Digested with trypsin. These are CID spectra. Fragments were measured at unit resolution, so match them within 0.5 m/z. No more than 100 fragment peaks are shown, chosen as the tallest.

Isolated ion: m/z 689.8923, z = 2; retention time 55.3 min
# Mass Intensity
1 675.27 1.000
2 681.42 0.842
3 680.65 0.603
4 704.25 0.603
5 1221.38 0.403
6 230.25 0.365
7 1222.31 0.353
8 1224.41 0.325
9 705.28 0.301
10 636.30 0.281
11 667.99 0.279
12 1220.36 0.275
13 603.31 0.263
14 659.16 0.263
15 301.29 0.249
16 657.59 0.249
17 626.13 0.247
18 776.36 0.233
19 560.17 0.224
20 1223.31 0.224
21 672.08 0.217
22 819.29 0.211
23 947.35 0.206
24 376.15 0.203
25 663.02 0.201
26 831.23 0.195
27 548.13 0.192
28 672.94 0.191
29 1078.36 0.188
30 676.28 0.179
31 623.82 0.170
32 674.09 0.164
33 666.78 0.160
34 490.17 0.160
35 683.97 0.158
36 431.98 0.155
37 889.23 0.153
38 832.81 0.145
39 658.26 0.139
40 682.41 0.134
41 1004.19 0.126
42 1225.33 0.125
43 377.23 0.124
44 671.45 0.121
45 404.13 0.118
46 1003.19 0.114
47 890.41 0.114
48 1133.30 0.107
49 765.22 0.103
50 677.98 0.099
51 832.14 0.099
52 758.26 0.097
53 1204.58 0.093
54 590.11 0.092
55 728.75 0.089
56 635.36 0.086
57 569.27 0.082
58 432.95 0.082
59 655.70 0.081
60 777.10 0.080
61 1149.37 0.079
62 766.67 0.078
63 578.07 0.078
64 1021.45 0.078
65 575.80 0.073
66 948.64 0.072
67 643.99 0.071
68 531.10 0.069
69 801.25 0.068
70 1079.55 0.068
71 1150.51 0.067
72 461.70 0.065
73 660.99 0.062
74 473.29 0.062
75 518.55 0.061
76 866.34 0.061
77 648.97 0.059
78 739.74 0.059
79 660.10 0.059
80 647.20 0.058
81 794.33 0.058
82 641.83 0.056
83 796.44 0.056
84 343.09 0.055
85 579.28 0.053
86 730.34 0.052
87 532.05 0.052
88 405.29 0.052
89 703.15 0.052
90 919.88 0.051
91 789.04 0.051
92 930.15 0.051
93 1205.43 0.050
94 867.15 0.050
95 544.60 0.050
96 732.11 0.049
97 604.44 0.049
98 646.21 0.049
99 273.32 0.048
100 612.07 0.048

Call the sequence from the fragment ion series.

With a charge of 2+, the precursor at m/z 689.8923 amounts to 1377.770 Da as a neutral molecule.

y ladder, starting at 19.018 for water plus a proton, read from the C-terminus:
y1 376.15: +357.13 = K(+229.16)
y2 490.17: +114.02 = N
y3 603.31: +113.14 = L/I
y4 704.25: +100.94 = T
y5 819.29: +115.04 = D
y6 947.35: +128.06 = Q
y7 1078.36: +131.01 = M
Difference between MH+ and the last y ion: 300.42 = A with the terminal +229.16

From a start of one proton (1.007), the b ions read from the N-terminal end:
b1 301.29: +300.28 = A with the terminal +229.16
b2 431.98: +130.69 = M
b3 560.17: +128.19 = Q
b4 675.27: +115.10 = D
b5 776.36: +101.09 = T
b6 889.23: +112.87 = L/I
Remainder from the last b ion to MH+ minus water: 471.54 = a gap consistent with K(+229.16) + N

Matched peptide: [+229.1629]-AMQDTINK[+229.1629]. Calculated mass: 1377.769 Da. The steps do not tell L from I, so the letters chosen there are not shown by the ladders.

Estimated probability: 0.99
Peaks accounted for: b4 (675.27), p-H2O++ (680.65), y4 (704.25), y4 iso1 (705.28), y3 (603.31), b1 (301.29), b5 (776.36), b3 (560.17), y5 (819.29), y6 (947.35), y1 (376.15), y7 (1078.36), b4 iso1 (676.28), y2 (490.17), b2 (431.98), b6 (889.23), b4-NH3 (658.26), a2 (404.13), b5-H2O (758.26), y5-H2O (801.25), y7 iso1 (1079.55), y2-NH3 (473.29), a4 (647.20), y3 iso1 (604.44)